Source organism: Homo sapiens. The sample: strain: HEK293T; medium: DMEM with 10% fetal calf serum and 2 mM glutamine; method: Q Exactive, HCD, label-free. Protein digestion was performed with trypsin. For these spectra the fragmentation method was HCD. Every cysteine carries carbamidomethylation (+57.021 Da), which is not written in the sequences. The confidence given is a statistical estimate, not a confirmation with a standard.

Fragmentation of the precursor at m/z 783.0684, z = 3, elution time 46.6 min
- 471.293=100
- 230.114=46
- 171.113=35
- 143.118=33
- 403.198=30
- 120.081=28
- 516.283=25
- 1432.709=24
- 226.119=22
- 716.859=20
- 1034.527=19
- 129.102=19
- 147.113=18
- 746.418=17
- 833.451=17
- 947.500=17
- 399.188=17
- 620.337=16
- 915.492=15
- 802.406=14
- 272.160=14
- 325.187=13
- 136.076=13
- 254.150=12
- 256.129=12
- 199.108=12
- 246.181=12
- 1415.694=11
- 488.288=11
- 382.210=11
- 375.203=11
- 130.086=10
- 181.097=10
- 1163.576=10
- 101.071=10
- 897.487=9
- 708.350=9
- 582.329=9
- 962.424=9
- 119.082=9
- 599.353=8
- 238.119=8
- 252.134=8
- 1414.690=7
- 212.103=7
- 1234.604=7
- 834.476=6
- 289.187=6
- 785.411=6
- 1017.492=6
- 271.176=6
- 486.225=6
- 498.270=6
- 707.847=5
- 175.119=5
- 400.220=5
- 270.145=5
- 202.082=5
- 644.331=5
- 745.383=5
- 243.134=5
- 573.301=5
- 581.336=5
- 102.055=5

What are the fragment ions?
y1+ +K (147.113); y2+ +V (246.181); y4+ +PQ (471.293); y5+ +Q (599.353); y6+ +F (746.418); y7+ +S (833.451); y8+ +N (947.500); y9+ +S (1034.527); y10+ +E (1163.576); y11+ +A (1234.604); y13+ +PT (1432.709); y13++ (716.859); b2+ +GI (171.113); b3+ +T (272.160); b4+ +Q (400.220); b8+ (802.406); b9+ +I (915.492); y1-H2O+ (129.102); y1-NH3+ (130.086); y5-NH3+ (582.329); y9-NH3+ (1017.492); y13-H2O+ (1414.690); y13-NH3+ (1415.694); y13-H2O++ (707.847); y13-NH3++ (708.350); b3-H2O+ (254.150); b4-H2O+ (382.210); b9-H2O+ (897.487); a2+ (143.118); internal PT-H2O (181.097); internal PT (199.108); internal SN (202.082); internal TQ-H2O (212.103); internal QP (226.119); internal TQ (230.114); internal PSA-H2O (238.119); internal PTA-H2O (252.134); internal PSA (256.129); internal PTA (270.145); internal PQV (325.187); internal PTAE (399.188); internal PSAF (403.198); internal PSAFI (516.283); immonium Q (101.071); immonium E (102.055); immonium F (120.081)

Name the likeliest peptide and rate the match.
GITQPSAFIPTAESNSFQPQVK
Estimated confidence: confident

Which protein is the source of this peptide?
DNA-binding protein RFX7 (RFX7, Q2KHR2), residues 274 to 295.

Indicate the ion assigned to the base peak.
The ion observed at m/z 471.293 is y4+. It represents the last 4 residues (PQVK), charge 1+.

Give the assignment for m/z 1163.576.
You are looking at y10+ at m/z 1163.576, which corresponds to the last 10 residues (ESNSFQPQVK), charge 1+.

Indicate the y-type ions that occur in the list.
y1, y2, y4, y5, y6, y7, y8, y9, y10, y11 and y13.